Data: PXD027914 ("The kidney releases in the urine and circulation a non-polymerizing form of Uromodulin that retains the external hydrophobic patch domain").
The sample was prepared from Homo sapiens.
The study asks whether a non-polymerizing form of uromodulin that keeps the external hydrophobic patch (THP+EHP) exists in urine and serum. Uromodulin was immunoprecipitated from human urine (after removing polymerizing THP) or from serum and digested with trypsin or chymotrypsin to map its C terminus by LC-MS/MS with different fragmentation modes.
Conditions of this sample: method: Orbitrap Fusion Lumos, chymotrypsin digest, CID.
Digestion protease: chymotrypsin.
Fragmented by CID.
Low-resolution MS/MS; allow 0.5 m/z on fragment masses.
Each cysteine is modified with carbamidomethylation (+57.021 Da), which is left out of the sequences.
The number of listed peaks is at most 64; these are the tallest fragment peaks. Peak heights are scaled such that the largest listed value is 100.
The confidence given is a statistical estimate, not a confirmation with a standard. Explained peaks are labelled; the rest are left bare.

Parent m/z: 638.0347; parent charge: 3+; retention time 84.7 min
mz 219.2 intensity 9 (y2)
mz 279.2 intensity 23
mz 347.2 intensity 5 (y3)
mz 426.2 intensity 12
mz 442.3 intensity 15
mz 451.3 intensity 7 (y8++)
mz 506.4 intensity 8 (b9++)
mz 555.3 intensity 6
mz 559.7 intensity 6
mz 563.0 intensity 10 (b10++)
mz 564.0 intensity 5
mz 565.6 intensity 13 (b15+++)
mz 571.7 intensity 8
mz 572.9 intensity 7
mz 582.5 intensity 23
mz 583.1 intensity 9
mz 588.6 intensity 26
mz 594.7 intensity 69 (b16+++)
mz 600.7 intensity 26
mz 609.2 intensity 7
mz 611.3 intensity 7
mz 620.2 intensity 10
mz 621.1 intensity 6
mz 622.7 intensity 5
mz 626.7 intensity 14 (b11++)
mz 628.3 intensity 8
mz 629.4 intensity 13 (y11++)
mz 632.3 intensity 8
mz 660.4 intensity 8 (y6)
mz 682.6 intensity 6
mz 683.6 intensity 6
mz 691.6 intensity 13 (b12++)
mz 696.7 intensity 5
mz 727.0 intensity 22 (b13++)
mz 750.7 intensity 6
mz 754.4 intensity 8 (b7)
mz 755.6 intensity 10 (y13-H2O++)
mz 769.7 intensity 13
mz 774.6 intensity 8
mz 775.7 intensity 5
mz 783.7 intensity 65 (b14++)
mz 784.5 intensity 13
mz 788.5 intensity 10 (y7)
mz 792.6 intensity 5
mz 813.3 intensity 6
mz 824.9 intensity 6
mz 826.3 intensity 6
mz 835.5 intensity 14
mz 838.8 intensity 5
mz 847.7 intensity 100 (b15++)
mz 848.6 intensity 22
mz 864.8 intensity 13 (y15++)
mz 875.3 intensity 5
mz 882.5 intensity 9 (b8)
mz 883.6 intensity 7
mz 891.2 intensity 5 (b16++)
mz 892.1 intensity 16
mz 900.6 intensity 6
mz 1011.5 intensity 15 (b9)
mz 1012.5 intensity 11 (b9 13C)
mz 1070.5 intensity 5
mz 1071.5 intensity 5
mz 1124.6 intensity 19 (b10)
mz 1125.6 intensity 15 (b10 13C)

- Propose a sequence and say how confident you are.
  SPSIRNVQELKEAIKSL
Confidence in the match: near certain
Alternatives: none

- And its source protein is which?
  Collagen alpha-1(VI) chain (COL6A1, P12109), residues 678 to 694.

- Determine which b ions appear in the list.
  b7, b8, b9, b10, b11, b12, b13, b14, b15 and b16.

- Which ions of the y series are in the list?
  y2, y3, y6, y7, y8, y11 and y15.